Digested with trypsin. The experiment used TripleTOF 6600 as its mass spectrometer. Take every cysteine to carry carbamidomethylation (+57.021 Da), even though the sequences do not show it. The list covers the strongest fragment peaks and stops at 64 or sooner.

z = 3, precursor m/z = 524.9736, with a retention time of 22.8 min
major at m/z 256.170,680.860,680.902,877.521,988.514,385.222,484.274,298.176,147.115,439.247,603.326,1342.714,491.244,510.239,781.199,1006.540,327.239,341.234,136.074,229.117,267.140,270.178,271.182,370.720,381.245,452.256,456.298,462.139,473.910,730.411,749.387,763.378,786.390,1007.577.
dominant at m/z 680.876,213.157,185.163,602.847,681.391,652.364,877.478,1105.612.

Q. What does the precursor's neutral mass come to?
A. Using (m/z − 1.00728) × 3, the mass is 1571.899 Da.

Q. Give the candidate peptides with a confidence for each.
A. IVGVVVEPQSIAHPK
Estimated probability: 99%

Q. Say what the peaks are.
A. y1+ (147.115), y4+ (452.256), y6+ (652.364), y8+ (877.478), y8++ (439.247), y9+ (1006.540), y10+ (1105.612), y11++ (602.847), y13++ (680.876), y14++ (730.411), b2+ (213.157), b3+ (270.178), y7-NH3+ (763.378), y9-H2O+ (988.514), y13-H2O+ (1342.714), a2+ (185.163), int. VE (229.117)

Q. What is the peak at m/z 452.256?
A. At m/z 452.256: y4+, corresponding to the last 4 residues (AHPK), charge 1+.

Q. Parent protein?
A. Transmembrane 9 superfamily member (T265_03264, A0A075AHR0), residues 114 to 128.

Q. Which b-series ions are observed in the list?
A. b2 and b3.